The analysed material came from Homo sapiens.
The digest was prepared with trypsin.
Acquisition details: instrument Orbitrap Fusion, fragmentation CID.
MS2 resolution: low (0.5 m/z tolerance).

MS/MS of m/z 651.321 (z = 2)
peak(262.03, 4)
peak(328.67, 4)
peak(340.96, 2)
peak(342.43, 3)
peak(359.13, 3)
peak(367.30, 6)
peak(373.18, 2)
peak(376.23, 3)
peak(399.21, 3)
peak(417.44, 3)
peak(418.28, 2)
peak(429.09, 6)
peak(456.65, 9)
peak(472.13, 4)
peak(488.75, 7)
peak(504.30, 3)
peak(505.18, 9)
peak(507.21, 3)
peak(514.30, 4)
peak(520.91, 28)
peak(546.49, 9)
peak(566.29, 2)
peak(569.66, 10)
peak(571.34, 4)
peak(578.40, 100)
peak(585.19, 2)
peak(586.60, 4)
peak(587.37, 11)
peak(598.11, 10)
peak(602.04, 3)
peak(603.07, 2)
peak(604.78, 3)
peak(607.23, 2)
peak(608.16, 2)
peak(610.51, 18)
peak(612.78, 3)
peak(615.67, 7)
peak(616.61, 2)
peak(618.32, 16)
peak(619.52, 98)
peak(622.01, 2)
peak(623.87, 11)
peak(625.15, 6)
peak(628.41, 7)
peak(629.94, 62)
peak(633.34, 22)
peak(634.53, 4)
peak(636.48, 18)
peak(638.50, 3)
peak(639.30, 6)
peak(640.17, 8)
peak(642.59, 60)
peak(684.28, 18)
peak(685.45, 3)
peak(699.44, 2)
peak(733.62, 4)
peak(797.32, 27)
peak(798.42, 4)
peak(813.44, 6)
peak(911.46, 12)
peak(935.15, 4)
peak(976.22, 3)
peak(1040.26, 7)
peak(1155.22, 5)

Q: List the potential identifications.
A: (+229.16)-HM(+15.99)GILNEDQ
P(correct): 99%

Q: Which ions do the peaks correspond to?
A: 262.03 y2 | 505.18 y4 | 618.32 y5 | 367.30 b1 | 514.30 b2 | 571.34 b3 | 684.28 b4 | 797.32 b5 | 911.46 b6 | 520.91 b7(2+) | 578.40 b8(2+) | 373.18 y3-H2O | 642.59 precursor-H2O(2+) | 685.45 b4 iso1 | 798.42 b5 iso1

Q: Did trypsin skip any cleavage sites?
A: Count: 0.